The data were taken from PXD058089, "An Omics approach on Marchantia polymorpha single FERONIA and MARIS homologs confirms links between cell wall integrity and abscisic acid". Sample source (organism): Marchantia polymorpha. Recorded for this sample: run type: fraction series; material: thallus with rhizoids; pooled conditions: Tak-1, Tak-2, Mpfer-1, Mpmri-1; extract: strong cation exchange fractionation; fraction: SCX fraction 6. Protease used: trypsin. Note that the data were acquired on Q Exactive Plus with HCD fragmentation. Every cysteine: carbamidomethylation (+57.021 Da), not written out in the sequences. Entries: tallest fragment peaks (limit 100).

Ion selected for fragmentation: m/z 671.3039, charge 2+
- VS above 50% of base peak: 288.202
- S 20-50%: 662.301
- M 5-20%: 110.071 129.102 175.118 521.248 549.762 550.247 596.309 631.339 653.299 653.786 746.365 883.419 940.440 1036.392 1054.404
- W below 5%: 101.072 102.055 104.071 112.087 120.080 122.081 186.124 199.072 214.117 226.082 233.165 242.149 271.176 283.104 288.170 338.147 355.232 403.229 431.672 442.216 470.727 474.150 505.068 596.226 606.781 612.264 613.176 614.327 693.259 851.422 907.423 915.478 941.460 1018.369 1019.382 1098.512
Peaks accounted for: a1 = 102.06; immonium H = 110.07; immonium R-NH3 = 112.09; y1 = 175.12; b2-H2O = 226.08; y2-NH3 = 271.18; b3-H2O = 283.10; y2 = 288.20; y3 = 403.23; y7²⁺ = 442.22; y8²⁺ = 470.73; y9²⁺ = 521.25; y10²⁺ = 549.76; y11²⁺ = 606.78; y5 = 631.34; p-H2O²⁺ = 662.30; b7-H2O = 693.26; y6 = 746.37; y7 = 883.42; y8 = 940.44; b10-H2O = 1036.39; b10 = 1054.40; y10 = 1098.51
Best hit: ENGTGHDEVDLR
Estimated confidence: confident
Monoisotopic mass: 1340.5957 Da; Precursor mass error: -1.8 ppm; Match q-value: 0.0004; Observed mass: 1340.593 Da